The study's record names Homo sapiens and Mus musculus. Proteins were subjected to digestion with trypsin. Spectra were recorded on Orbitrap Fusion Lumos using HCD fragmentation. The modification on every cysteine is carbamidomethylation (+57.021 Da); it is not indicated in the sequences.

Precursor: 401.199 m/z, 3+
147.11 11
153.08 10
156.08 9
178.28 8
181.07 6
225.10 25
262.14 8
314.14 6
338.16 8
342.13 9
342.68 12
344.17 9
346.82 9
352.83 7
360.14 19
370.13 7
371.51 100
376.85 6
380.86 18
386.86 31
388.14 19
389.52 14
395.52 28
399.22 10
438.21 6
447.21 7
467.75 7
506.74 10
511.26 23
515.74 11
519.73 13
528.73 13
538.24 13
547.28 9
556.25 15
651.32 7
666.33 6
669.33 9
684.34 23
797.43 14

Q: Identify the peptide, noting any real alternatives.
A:
- [+43.0058]-HSHLHREDK (85%)

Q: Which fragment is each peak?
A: 147.11 (y1 +K) | 262.14 (y2 +D) | 547.28 (y4 +RE) | 684.34 (y5 +H) | 342.68 (y5^2) | 797.43 (y6 +L) | 399.22 (y6^2) | 467.75 (y7^2 +H) | 511.26 (y8^2 +S) | 181.07 (b1 +[+43.0058]-H) | 666.33 (y5-H2O) | 519.73 (b8-NH3^2) | 153.08 (a1) | 395.52 (p-NH3^3) | 538.24 (int HRED)

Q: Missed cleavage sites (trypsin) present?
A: 1: after R6.

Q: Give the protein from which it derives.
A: Stromal interaction molecule 2 (STIM2, Q9P246, Homo sapiens), residues 109 to 117 (other genes whose proteins hold it: 1).

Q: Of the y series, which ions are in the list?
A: y1, y2, y4, y5, y6, y7 and y8.